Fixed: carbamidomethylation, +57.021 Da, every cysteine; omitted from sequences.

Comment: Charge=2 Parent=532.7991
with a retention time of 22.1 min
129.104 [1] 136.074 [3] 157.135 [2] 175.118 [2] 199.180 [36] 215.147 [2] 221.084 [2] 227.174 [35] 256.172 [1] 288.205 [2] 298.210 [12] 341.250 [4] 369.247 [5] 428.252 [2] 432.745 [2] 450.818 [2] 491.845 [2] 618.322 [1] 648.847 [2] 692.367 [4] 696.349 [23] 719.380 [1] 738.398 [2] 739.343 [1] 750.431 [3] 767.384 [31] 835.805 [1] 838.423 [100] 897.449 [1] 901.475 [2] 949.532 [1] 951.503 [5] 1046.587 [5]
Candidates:
#1 LLAAYNMIR, probability 99%
PTMs: none | Theoretical neutral mass: 1063.5848 Da | Bond coverage: 6 of 8 | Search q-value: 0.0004 | Neutral mass: 1063.584 Da | Order taken from the database: Y5-M7
Labelled peaks:
136.074 → imm(Y)
175.118 → y1
199.180 → a2
227.174 → b2
288.205 → y2
298.210 → b3
369.247 → b4
696.349 → y5
767.384 → y6
838.423 → y7
951.503 → y8

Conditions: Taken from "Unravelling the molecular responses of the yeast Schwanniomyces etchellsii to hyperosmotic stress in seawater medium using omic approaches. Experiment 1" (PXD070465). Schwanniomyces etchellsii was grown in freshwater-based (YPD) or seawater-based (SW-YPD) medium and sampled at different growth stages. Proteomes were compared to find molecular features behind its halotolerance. Sample details: organism: Schwanniomyces etchellsii; strain: CECT 11406; material: yeast cells. Proteins were subjected to digestion with trypsin. The mass spectrometer was TripleTOF 6600+.